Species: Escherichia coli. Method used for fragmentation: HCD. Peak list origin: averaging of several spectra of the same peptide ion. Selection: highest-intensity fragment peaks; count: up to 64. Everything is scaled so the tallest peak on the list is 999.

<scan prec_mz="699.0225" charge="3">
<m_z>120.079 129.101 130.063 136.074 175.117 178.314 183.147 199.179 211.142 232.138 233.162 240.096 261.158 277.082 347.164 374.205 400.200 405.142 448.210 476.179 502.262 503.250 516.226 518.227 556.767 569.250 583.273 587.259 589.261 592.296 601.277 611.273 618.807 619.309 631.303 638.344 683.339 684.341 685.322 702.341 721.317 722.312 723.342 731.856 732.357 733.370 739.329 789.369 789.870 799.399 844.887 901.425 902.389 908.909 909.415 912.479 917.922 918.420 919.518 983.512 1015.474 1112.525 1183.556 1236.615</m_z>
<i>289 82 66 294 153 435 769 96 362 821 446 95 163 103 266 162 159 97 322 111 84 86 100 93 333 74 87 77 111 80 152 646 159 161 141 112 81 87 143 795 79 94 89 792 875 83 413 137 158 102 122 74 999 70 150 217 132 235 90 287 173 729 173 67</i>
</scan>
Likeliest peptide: ILM(ox)EQAPIAPIYQYTN(deam)GR
Probability: 99%
Other possibilities: none close
Calculated mass: 2094.0456 Da | Matched intensity: 61% | Source protein: Periplasmic murein peptide-binding protein MppA (mppA, P77348) | Organism: Escherichia coli
Assigned peaks:
ion	m/z
imm Y	136.074
y1	175.117
int(PI-CO)	183.147
a2	199.179
int(PI)	211.142
y2	232.138
int(M(ox)E)	277.082
y3	347.164
b3	374.205
int(M(ox)EQ)	405.142
y4	448.210
int(M(ox)EQA)	476.179
int(PIYQ)	502.262
b4	503.250
int(LM(ox)EQ)	518.227
y9^2+	556.767
y10-H2O^2+	583.273
y5	611.273
b5	631.303
b6-CH4SO	638.344
b6-NH3	685.322
b6	702.341
y6-H2O	721.317
y6	739.329
b7	799.399
y7	902.389
b8	912.479
b9-CH4SO	919.518
b9	983.512
y8	1015.474
y9	1112.525
y10	1183.556